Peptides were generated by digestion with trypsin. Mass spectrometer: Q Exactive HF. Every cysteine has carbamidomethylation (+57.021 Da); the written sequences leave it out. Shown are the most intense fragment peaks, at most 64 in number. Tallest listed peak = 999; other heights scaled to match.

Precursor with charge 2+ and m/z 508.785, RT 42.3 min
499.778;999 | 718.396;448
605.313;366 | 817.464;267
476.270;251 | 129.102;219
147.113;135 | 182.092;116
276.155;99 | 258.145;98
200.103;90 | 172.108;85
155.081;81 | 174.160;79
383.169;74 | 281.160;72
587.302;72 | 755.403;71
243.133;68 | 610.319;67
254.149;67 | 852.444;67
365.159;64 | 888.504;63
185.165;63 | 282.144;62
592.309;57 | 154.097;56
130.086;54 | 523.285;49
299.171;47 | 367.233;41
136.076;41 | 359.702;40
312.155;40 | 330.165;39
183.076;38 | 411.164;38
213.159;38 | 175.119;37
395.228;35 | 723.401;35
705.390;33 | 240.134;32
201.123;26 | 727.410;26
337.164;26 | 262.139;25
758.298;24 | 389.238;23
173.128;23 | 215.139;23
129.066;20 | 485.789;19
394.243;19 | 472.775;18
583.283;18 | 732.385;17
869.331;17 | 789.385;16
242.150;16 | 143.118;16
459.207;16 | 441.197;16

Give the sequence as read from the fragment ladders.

Precursor at m/z 508.785 and 2+, hence neutral mass 1015.555 Da.

y series read C-terminus first; origin at water plus a proton (19.018):
y1 147.113: +128.095 = K
y2 276.155: +129.042 = E
y3 389.238: +113.083 = L/I
y4 476.270: +87.032 = S
y5 605.313: +129.043 = E
y6 718.396: +113.083 = L/I
y7 817.464: +99.068 = V
y8 888.504: +71.040 = A
Last y ion to whole peptide (MH+): 128.06 = Q

b series, N-terminal residue first, counted from a proton (1.007):
b2 200.103: +199.096 = a gap that may be A + Q (this step gives no order)
b3 299.171: +99.068 = V

matched_peptide = QAVLESIEK; calculated_mass = 1015.555 Da. Note that the steps do not separate L from I.

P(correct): 0.99
Peak assignments:
129.102: y1-H2O
130.086: y1-NH3
147.113: y1
172.108: a2
173.128: int(SI-CO)
182.092: b2-H2O
183.076: b2-NH3
185.165: int(VL-CO)
200.103: b2
201.123: int(SI)
213.159: int(VL)
215.139: int(LE-CO)
243.133: int(LE)
258.145: y2-H2O
276.155: y2
281.160: b3-H2O
282.144: b3-NH3
299.171: b3
312.155: int(LES-H2O)
330.165: int(LES)
359.702: y6^2
389.238: y3
394.243: b4-H2O
395.228: b4-NH3
459.207: int(ESIE)
476.270: y4
499.778: p-H2O^2
523.285: b5-H2O
587.302: y5-H2O
605.313: y5
610.319: b6-H2O
718.396: y6
723.401: b7-H2O
817.464: y7
852.444: b8-H2O
888.504: y8